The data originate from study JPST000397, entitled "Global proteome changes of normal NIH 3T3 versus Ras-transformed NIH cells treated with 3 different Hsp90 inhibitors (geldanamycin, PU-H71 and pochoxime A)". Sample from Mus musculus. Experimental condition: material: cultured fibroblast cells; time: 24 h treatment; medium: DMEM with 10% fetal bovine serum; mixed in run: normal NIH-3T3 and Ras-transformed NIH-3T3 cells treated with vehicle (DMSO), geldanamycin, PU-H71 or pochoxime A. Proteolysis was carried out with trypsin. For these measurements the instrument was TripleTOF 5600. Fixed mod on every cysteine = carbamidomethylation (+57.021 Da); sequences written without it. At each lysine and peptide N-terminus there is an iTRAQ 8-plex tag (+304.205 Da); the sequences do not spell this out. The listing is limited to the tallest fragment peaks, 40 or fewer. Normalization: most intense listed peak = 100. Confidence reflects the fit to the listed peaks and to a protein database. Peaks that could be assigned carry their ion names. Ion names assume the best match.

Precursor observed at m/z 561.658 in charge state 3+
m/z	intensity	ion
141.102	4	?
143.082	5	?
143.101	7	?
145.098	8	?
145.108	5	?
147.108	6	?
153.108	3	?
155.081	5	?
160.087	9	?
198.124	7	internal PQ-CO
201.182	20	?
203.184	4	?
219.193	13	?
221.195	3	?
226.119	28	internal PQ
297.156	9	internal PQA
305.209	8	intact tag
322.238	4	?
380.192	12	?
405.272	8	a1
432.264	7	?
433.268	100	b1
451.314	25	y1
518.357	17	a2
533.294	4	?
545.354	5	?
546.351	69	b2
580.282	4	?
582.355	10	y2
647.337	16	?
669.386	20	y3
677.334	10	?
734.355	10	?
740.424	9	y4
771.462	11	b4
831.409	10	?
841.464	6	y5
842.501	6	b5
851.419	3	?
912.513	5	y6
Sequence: QIPQATASMK [0.99]
Mods: only the fixed ones | Formula: C59[13C]14H127N19[15N]2O21S | Calculated mass: 1681.9646 Da | Bond coverage: 8 of 9 | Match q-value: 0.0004 | Measured neutral mass: 1681.952 Da | Stretches of unproven order: P3-Q4